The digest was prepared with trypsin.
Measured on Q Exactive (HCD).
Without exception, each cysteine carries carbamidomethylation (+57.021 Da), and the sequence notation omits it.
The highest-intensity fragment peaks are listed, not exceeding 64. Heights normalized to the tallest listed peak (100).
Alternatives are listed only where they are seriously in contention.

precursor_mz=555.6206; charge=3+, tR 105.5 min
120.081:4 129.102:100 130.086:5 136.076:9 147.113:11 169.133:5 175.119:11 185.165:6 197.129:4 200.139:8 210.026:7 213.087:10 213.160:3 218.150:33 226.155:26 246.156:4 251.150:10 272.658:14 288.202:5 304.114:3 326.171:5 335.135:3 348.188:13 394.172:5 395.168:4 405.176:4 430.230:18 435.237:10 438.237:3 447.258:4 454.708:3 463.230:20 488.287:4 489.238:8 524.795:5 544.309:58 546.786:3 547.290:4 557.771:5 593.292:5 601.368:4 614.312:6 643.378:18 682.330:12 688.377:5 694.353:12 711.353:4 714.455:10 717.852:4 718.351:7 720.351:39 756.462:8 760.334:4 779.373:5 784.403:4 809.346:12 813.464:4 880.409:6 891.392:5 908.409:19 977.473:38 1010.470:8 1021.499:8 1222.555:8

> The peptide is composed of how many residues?
It contains 14 residues.

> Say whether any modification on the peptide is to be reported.
No.

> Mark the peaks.
147.113 y1 +K | 218.150 y2 +A | 430.230 y4 +PD | 593.292 y5 +Y | 779.373 y6 +W | 977.473 y8 +PT | 489.238 y8++ | 557.771 y9++ +H | 614.312 y10++ +I | 720.351 y12++ +PD | 784.403 y13++ +K | 226.155 b2 +PK | 438.237 b4 +PD | 688.377 b6 +IH | 129.102 y1-H2O | 130.086 y1-NH3 | 200.139 y2-H2O | 711.353 y12-H2O++ | 326.171 internal PDI | 463.230 internal PDIH | 760.334 internal PTWYPD | 136.076 Y immonium

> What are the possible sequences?
PKPDIHPTWYPDAK - 0.99